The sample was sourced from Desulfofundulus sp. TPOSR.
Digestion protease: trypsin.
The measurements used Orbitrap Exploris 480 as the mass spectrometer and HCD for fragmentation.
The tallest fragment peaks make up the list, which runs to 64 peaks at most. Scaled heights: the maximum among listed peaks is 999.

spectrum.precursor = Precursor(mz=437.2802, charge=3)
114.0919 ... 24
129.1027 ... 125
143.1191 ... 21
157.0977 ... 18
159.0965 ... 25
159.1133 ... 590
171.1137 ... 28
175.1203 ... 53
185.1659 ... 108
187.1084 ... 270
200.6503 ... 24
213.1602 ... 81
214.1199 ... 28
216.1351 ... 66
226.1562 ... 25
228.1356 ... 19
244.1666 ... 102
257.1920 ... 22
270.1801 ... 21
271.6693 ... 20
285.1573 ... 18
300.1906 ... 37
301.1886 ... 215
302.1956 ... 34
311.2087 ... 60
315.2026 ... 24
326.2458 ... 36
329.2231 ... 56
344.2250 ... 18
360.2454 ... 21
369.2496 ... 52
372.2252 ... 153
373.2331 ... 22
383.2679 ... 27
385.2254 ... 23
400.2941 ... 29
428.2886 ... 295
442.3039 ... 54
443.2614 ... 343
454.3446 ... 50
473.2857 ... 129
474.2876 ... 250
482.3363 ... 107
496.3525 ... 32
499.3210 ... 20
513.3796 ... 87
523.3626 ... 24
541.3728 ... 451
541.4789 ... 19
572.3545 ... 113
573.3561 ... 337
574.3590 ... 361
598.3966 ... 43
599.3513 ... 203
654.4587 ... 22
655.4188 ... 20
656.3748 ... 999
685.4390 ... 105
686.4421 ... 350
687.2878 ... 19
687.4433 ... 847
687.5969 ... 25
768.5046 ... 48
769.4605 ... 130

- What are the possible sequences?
  SKIVIIGGVAAGPK
Assignment confidence: very strong, 99%

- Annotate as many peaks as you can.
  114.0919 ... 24 ?
129.1027 ... 125 y1-H2O
143.1191 ... 21 internal IG-CO
157.0977 ... 18 internal GV
159.0965 ... 25 ?
159.1133 ... 590 ?
171.1137 ... 28 internal IG
175.1203 ... 53 ?
185.1659 ... 108 internal IV-CO
187.1084 ... 270 ?
200.6503 ... 24 ?
213.1602 ... 81 internal IV
214.1199 ... 28 internal GGV
216.1351 ... 66 b2
226.1562 ... 25 y2-H2O
228.1356 ... 19 internal IGG
244.1666 ... 102 y2
257.1920 ... 22 ?
270.1801 ... 21 ?
271.6693 ... 20 y6 2+
285.1573 ... 18 internal GGVA
300.1906 ... 37 ?
301.1886 ... 215 y3
302.1956 ... 34 ?
311.2087 ... 60 b3-H2O
315.2026 ... 24 ?
326.2458 ... 36 internal IVI
329.2231 ... 56 b3
344.2250 ... 18 ?
360.2454 ... 21 ?
369.2496 ... 52 ?
372.2252 ... 153 y4
373.2331 ... 22 ?
383.2679 ... 27 internal VIIG
385.2254 ... 23 ?
400.2941 ... 29 a4
428.2886 ... 295 b4
442.3039 ... 54 ?
443.2614 ... 343 y5
454.3446 ... 50 ?
473.2857 ... 129 ?
474.2876 ... 250 ?
482.3363 ... 107 ?
496.3525 ... 32 ?
499.3210 ... 20 ?
513.3796 ... 87 a5
523.3626 ... 24 b5-H2O
541.3728 ... 451 b5
541.4789 ... 19 ?
572.3545 ... 113 ?
573.3561 ... 337 b13-H2O 2+
574.3590 ... 361 ?
598.3966 ... 43 ?
599.3513 ... 203 y7
654.4587 ... 22 b6
655.4188 ... 20 parent 2+
656.3748 ... 999 y8
685.4390 ... 105 ?
686.4421 ... 350 ?
687.2878 ... 19 ?
687.4433 ... 847 ?
687.5969 ... 25 ?
768.5046 ... 48 b8
769.4605 ... 130 y9

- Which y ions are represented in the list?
  y2, y3, y4, y5, y6, y7, y8 and y9.

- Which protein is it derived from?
  Pyridine nucleotide-disulfide oxidoreductase (GFC01_07485, A0A6N7IQ26, Desulfofundulus thermobenzoicus), residues 2 to 15.